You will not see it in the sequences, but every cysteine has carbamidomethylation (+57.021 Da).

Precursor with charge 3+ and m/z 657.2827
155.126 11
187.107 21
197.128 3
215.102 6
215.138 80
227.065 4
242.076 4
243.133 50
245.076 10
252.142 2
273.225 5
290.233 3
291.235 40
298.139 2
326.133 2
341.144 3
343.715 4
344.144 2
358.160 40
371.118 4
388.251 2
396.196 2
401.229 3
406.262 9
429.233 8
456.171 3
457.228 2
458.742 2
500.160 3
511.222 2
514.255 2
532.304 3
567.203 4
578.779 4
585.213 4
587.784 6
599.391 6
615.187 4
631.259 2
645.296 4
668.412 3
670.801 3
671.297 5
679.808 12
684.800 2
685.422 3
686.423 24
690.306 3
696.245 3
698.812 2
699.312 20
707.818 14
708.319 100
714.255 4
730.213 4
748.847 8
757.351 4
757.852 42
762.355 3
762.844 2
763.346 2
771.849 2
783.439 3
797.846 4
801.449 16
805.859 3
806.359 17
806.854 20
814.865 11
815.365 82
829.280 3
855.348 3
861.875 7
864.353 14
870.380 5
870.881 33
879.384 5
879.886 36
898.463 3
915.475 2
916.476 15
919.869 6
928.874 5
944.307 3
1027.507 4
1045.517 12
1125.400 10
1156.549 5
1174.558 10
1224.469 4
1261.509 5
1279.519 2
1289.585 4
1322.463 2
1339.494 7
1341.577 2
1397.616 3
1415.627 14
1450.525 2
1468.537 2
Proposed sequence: IEDVGS[Phospho]DEEDDSGK[Label:13C(6)15N(2)]DK[Label:13C(6)15N(2)]K[Label:13C(6)15N(2)] - 99%
Modified residues: phosphorylation on S6, a heavy SILAC label on K14, a heavy SILAC label on K16 and a heavy SILAC label on K17 | Elemental formula: C56[13C]18H121N14[15N]6O39P | Calculated monoisotopic mass: 1968.8263 Da | Observed mass: 1968.826 Da
What each peak is:
155.13	y1
187.11	int(DV-CO)
215.10	int(DV)
215.14	a2
227.07	int(ED-H2O)
243.13	b2
245.08	int(ED)
252.14	int(K[Label:13C(6)15N(2)]D)
273.23	y2-H2O
291.24	y2
326.13	int(EDV-H2O)
343.72	y6++
344.14	int(EDV)
358.16	b3
388.25	y3-H2O
396.20	int(DSGK[Label:13C(6)15N(2)])
401.23	y7++
406.26	y3
429.23	a4
457.23	b4
458.74	y8++
578.78	y10-H2O++
587.78	y10++
599.39	y5
645.30	y11++
668.41	y6-H2O
679.81	y12-H3PO4++
686.42	y6
708.32	y13-H3PO4++
757.85	y14-H3PO4++
783.44	y7-H2O
801.45	y7
815.37	y15-H3PO4++
855.35	y15-H2O++
864.35	y15++
879.89	y16-H3PO4++
898.46	y8-H2O
916.48	y8
919.87	y16-H2O++
928.87	y16++
1027.51	y9-H2O
1045.52	y9
1156.55	y10-H2O
1174.56	y10
1289.59	y11
1415.63	y13-H3PO4

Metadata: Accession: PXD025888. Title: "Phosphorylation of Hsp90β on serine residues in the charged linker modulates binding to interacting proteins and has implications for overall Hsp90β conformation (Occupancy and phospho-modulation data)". Species of origin: Homo sapiens. Run on Orbitrap Fusion.